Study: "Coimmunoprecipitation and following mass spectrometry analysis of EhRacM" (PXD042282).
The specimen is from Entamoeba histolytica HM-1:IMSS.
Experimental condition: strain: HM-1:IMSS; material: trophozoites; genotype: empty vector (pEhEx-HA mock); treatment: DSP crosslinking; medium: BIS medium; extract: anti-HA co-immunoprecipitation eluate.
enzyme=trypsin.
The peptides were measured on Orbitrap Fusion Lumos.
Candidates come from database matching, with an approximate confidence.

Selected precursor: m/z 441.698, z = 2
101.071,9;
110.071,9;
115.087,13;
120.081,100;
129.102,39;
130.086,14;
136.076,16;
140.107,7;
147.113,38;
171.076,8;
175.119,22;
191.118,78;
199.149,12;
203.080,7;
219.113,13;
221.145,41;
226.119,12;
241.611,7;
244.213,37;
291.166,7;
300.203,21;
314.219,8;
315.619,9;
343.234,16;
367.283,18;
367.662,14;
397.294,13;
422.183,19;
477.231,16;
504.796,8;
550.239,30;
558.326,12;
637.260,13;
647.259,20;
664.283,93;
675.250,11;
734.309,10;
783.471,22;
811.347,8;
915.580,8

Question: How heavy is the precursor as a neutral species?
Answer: Taking the proton mass 1.00728 off the m/z and then multiplying by 2 gives 881.381 Da.

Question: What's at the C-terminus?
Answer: R = arginine.

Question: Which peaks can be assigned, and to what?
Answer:
101.071	Imm-Q
120.081	Imm-F
175.119	y1
191.118	a2
219.113	b2
422.183	y3
550.239	y4
647.259	y5-NH3
664.283	y5
811.347	y6

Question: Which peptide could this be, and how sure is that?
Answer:
1. AFNQC(cam)SR - very strong, 99%